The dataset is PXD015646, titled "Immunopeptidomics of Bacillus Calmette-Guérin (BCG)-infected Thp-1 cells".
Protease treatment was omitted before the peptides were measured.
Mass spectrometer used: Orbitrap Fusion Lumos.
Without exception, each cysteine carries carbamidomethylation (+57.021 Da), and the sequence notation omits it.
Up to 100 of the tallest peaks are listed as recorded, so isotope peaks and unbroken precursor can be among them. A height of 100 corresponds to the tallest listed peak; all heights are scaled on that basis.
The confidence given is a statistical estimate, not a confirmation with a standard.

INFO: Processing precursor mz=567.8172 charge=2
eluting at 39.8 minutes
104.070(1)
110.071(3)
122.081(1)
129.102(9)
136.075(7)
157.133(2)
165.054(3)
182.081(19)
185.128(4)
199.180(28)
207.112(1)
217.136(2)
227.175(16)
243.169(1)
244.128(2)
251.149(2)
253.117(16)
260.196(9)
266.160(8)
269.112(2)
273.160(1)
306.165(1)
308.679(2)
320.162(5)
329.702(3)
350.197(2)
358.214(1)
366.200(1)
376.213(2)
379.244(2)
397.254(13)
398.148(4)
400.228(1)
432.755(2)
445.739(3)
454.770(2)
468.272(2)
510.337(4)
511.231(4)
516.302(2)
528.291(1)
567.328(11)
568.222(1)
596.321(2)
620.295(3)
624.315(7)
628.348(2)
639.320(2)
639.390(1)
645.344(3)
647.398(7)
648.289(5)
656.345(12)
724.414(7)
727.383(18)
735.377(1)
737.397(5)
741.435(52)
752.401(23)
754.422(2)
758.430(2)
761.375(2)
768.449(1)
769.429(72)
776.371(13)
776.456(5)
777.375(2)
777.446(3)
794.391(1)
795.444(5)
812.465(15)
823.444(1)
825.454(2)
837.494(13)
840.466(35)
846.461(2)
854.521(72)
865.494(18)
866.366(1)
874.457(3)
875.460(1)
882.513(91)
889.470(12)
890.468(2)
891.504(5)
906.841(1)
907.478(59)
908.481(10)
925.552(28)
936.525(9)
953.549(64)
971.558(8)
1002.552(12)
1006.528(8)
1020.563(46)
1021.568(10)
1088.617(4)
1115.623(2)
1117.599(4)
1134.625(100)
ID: KDRQQLLAY
How sure: firm
Mods: none | Elemental formula: C50H83N15O15 | Monoisotopic mass: 1133.6193 Da | Protein: Spermatogenesis-defective protein 39 homolog (VIPAS39, Q9H9C1) | Order not fixed by the main ion series: none
Peak annotations:
1134.625	p
882.513	b7
854.521	a7
769.429	b6
953.549	b8
741.435	a6
925.552	a8
752.401	b6-NH3
182.081	y1
865.494	b7-NH3
253.117	y2
656.345	b5
936.525	b8-NH3
1006.528	y8
136.075	imm(Y)
891.504	y7
320.162	b5-NH3 2+
468.272	b8-H2O 2+
639.320	b5-NH3
432.755	b7-H2O 2+
376.213	b6-H2O 2+
244.128	b2
628.348	a5
400.228	b3
528.291	b4
366.200	y3
Apparently also in the isolation window: ILMEHIHKL [z=2] - b2 227.175, y2 260.196, b3 358.214, y3 397.254, y4 510.337, b5 624.315, y5 647.398, b6 737.397, b7 874.457, y7 907.478, b8 1002.552, y8 1020.563